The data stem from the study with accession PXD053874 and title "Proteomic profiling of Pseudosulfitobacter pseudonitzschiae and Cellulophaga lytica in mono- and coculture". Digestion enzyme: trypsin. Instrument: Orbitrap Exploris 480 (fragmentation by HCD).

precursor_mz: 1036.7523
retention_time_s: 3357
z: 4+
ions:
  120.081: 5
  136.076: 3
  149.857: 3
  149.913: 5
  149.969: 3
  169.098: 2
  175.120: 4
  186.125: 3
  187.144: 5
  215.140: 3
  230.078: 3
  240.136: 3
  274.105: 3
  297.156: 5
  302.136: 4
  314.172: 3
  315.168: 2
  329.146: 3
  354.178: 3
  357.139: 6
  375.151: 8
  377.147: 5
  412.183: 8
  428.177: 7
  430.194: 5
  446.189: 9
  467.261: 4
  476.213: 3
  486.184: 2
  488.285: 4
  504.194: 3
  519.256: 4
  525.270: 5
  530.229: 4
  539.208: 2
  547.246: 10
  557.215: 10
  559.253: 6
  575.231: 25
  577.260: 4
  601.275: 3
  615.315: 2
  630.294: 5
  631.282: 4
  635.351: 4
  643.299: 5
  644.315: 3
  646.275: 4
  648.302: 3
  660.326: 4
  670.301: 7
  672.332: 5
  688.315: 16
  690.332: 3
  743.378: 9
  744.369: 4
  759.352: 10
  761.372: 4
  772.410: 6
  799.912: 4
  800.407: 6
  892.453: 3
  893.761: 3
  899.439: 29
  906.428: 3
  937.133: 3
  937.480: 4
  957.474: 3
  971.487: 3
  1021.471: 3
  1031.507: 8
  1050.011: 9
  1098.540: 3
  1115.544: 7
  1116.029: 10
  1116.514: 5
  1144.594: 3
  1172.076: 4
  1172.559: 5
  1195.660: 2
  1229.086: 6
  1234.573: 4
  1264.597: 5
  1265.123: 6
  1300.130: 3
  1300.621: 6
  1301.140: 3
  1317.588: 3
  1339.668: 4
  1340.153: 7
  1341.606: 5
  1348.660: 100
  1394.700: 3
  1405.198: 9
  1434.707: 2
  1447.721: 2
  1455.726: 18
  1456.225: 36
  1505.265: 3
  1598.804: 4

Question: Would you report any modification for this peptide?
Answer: Nope.

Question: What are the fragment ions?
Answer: 175.120 -> y1 +R, 488.285 -> y4 +ALE, 635.351 -> y5 +F, 772.410 -> y6 +H, 1031.507 -> y8 +MQ, 1144.594 -> y9 +I, 1394.700 -> y11 +SY, 1598.804 -> y13 +GF, 892.453 -> y15++ +GK, 1050.011 -> y18++ +GEE, 1115.544 -> y19++ +M, 1172.076 -> y20++ +L, 1229.086 -> y21++ +N, 1264.597 -> y22++ +A, 1300.130 -> y23++ +A, 1348.660 -> y24++ +P, 899.439 -> y24+++, 1405.198 -> y25++ +I, 937.133 -> y25+++, 1455.726 -> y26++ +T, 1505.265 -> y27++ +V, 274.105 -> b3 +ASD, 375.151 -> b4 +T, 446.189 -> b5 +A, 575.231 -> b6 +E, 688.315 -> b7 +I, 759.352 -> b8 +A, 906.428 -> b9 +F, 1234.573 -> b12 +DNV, 1339.668 -> y24-H2O++, 1340.153 -> y24-NH3++, 357.139 -> b4-H2O, 428.177 -> b5-H2O, 557.215 -> b6-H2O, 670.301 -> b7-H2O, 1317.588 -> b13-H2O, 660.326 -> a7, 169.098 -> PA internal, 186.125 -> GK internal, 187.144 -> TI-CO internal, 215.140 -> TI internal, 230.078 -> DN internal, 240.136 -> PAA internal, 297.156 -> NVT-H2O internal, 302.136 -> TAE internal, 314.172 -> AEI internal, 315.168 -> NVT internal, 329.146 -> DNV internal, 354.178 -> PAAN internal, 377.147 -> FDN internal, 430.194 -> DNVT internal, 467.261 -> PAANL internal, 476.213 -> FDNV internal, 120.081 -> immonium F, 136.076 -> immonium Y, 1300.621 -> y23++ iso1, 1456.225 -> y26++ iso1

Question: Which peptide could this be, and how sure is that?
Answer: ASDTAEIAFDNVTIPAANLMGEEGKGFSYIMQHFALER [99%]

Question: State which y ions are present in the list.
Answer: y1, y4, y5, y6, y8, y9, y11, y13, y15, y18, y19, y20, y21, y22, y23, y24, y25, y26 and y27.